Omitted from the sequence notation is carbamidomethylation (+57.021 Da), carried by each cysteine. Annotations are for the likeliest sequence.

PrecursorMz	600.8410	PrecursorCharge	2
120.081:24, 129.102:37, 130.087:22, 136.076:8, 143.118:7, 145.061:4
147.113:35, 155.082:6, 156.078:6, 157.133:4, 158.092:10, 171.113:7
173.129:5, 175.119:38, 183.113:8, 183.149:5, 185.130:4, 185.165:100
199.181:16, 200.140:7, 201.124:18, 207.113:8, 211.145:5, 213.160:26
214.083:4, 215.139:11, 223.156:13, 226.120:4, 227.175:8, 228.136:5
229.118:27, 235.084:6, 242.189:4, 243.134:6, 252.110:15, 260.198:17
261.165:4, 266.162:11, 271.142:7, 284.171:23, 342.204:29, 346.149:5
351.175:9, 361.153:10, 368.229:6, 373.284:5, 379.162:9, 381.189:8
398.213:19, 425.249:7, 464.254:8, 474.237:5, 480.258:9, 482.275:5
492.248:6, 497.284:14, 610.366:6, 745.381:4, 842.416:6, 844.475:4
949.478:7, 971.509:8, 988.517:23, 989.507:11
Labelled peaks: immonium F at 120.081, y1-H2O at 129.102, y1-NH3 at 130.087, int. SG at 145.061, y1 at 147.113, int. IS-CO at 173.129, int. IS-H2O at 183.113, a2 at 185.165, int. IS at 201.124, b2 at 213.160, int. NH at 252.110, y2-H2O at 266.162, y2 at 284.171, int. VNH at 351.175, int. SGSF at 379.162, y3-NH3 at 381.189, y3 at 398.213, y4-NH3 at 480.258, y4 at 497.284, y5 at 610.366, y7 at 844.475, y9-NH3 at 971.509, y9 at 988.517
Best candidate: VISGSFIVNHK
ID confidence: very strong, 99%
Also possible: none found
Modified residues: none | Formula: C55H89N15O15 | Calculated mass: 1199.6663 Da | Bond coverage: 7 of 10 | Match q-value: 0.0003 | Protein match: Alanine--tRNA ligase (alaS, B4EUV7) | Taxon: Proteus mirabilis | Order not shown by the fragments: V1-I2, S3-G4, S5-F6

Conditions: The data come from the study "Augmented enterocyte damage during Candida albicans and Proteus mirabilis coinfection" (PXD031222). Species in the dataset: Candida albicans and Proteus mirabilis HI4320. The sample: strain: HI4320; medium: KBM cell culture medium; treatment: none (unconditioned medium); time: 5 h. Proteins were proteolysed with trypsin. Acquired on Q Exactive HF.